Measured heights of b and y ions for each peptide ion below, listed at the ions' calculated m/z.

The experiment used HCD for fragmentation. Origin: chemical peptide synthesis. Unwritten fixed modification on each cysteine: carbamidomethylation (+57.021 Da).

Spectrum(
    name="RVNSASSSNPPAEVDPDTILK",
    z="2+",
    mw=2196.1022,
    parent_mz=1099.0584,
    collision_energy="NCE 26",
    peaks=[(147.113, 57, "y1"), (260.197, 93, "y2"), (373.281, 58, "y3"), (474.329, 157, "y4"), (589.356, 43, "y5"), (686.408, 999, "y6"), (801.435, 50, "y7"), (900.504, 43, "y8"), (903.428, 411, "b9"), (912.922, 82, "b18^2"), (969.464, 78, "b19^2"), (1000.481, 41, "b10"), (1026.006, 41, "b20^2"), (1197.636, 50, "y11"), (1294.689, 219, "y12"), (1297.613, 65, "b13"), (1396.682, 131, "b14"), (1511.708, 889, "b15"), (1723.788, 70, "b17"), (1937.920, 52, "b19")]
)

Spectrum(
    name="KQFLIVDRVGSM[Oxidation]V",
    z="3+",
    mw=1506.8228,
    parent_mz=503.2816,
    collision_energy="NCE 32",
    peaks=[(118.086, 371, "y1"), (257.161, 160, "b2"), (259.160, 14, "b4^2"), (265.122, 87, "y2"), (315.702, 17, "b5^2"), (352.154, 23, "y3"), (404.229, 201, "b3"), (409.175, 17, "y4"), (500.801, 149, "b8^2"), (508.244, 21, "y5"), (517.313, 771, "b4"), (550.335, 60, "b9^2"), (578.846, 196, "b10^2"), (622.362, 999, "b11^2"), (630.397, 528, "b5"), (695.879, 269, "b12^2"), (729.466, 38, "b6"), (779.372, 245, "y7"), (844.493, 28, "b7"), (878.440, 213, "y8"), (991.524, 16, "y9")]
)

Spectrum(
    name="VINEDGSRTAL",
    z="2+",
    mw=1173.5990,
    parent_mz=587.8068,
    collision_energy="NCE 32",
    peaks=[(132.102, 51, "y1"), (203.139, 29, "y2"), (213.160, 356, "b2"), (302.674, 1, "y6^2"), (304.187, 10, "y3"), (327.203, 123, "b3"), (360.188, 1, "y7^2"), (424.709, 4, "y8^2"), (436.217, 7, "b8^2"), (456.245, 20, "b4"), (460.288, 33, "y4"), (481.731, 27, "y9^2"), (486.741, 15, "b9^2"), (522.259, 5, "b10^2"), (538.273, 18, "y10^2"), (547.320, 41, "y5"), (571.272, 11, "b5"), (604.341, 435, "y6"), (715.326, 2, "b7"), (719.368, 403, "y7"), (848.411, 251, "y8"), (871.427, 15, "b8"), (962.454, 999, "y9"), (972.474, 11, "b9"), (1043.512, 12, "b10"), (1075.538, 68, "y10")]
)

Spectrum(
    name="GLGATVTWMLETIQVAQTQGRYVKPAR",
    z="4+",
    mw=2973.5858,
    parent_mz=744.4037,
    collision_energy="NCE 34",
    peaks=[(171.113, 235, "b2"), (175.119, 124, "y1"), (228.134, 407, "b3"), (299.171, 119, "b4"), (343.209, 54, "y3"), (400.219, 97, "b5"), (471.304, 47, "y4"), (473.783, 44, "y8^2"), (499.287, 27, "b6"), (537.812, 42, "y9^2"), (572.329, 29, "y15^3"), (588.336, 110, "y10^2"), (600.335, 26, "b7"), (652.365, 144, "y11^2"), (686.720, 38, "y18^3"), (687.884, 632, "y12^2"), (737.418, 638, "y13^2"), (786.414, 49, "b8"), (792.427, 50, "y20^3"), (801.447, 999, "y14^2"), (857.989, 320, "y15^2"), (908.513, 461, "y16^2"), (916.494, 26, "y24^3"), (917.455, 32, "b9"), (973.034, 509, "y17^2"), (1029.576, 522, "y18^2"), (1095.097, 356, "y19^2"), (1188.136, 204, "y20^2"), (1238.660, 178, "y21^2")]
)

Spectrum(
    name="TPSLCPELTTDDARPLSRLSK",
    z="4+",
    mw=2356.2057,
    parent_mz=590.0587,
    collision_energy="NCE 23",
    peaks=[(147.113, 31, "y1"), (199.108, 100, "b2"), (286.140, 13, "b3"), (399.224, 33, "b4"), (453.584, 113, "y12^3"), (487.267, 218, "y13^3"), (514.322, 137, "y9^2"), (524.962, 86, "y14^3"), (559.254, 329, "b5"), (571.836, 91, "y10^2"), (600.327, 202, "y16^3"), (629.349, 344, "y11^2"), (653.670, 105, "y17^3"), (656.307, 33, "b6"), (679.873, 742, "y12^2"), (691.365, 21, "y18^3"), (720.376, 44, "y19^3"), (730.397, 999, "y13^2"), (785.350, 393, "b7"), (786.939, 419, "y14^2"), (827.891, 15, "b15^2"), (851.460, 25, "y15^2"), (898.434, 109, "b8"), (899.987, 58, "y16^2"), (999.482, 13, "b9")]
)